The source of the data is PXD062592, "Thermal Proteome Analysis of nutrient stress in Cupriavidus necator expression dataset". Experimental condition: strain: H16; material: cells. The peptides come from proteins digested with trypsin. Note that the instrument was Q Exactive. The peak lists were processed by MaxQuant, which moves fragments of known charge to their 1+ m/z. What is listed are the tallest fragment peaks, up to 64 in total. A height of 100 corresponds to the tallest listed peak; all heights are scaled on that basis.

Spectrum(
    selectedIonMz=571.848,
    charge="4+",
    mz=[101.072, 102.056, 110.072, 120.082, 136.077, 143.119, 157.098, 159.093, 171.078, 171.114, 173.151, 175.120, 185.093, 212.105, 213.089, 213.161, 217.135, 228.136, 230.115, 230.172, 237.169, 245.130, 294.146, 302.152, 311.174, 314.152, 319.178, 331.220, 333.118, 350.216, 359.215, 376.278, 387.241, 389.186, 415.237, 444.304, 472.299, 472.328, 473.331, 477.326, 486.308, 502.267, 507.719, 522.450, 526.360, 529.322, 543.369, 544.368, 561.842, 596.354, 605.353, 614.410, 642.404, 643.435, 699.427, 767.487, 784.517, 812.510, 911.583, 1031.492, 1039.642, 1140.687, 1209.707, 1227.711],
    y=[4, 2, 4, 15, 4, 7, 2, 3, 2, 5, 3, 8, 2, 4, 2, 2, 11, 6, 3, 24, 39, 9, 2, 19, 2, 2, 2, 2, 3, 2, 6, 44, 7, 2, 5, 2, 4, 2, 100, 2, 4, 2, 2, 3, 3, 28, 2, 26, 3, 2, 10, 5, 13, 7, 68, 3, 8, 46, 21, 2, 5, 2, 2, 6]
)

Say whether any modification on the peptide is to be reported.
Yes, the peptide carries a TMT 6/10/11-plex tag on the N-terminus and a TMT 6/10/11-plex tag on K18.

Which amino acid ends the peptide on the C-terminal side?
It is lysine (K).

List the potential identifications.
{"(+229.16)-ELGIGIVQTSPFGLVAPK(+229.16)": "secure"}

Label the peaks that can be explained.
101.072	immonium Q
102.056	immonium E
120.082	immonium F
143.119	int. LG-CO
157.098	int. SP-CO
171.114	int. LG
185.093	int. SP
212.105	int. QT-H2O
213.161	int. IV
217.135	int. PF-CO
228.136	int. VQ
230.115	int. QT
230.172	cleaved tag
237.169	y2++
245.130	int. PF
302.152	int. PFG
331.220	a1+
359.215	b1+
376.278	y1+
389.186	int. SPFG
415.237	int. PFGL
444.304	a2+
472.299	b2+
473.331	y2+
526.360	y3-H2O+
529.322	b3+
544.368	y3+
614.410	a4+
642.404	b4+
643.435	y4+
699.427	b5+
784.517	a6+
812.510	b6+
911.583	b7+
1039.642	b8+
1140.687	b9+
1209.707	b10-H2O+
1227.711	b10+

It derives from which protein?
UPF0065 protein in gbd 5'region (Q44018), residues 244 to 261 (not unique: other genes encoding it, 2).

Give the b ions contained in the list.
b1, b2, b3, b4, b5, b6, b7, b8, b9 and b10.

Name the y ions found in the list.
y1, y2, y3 and y4.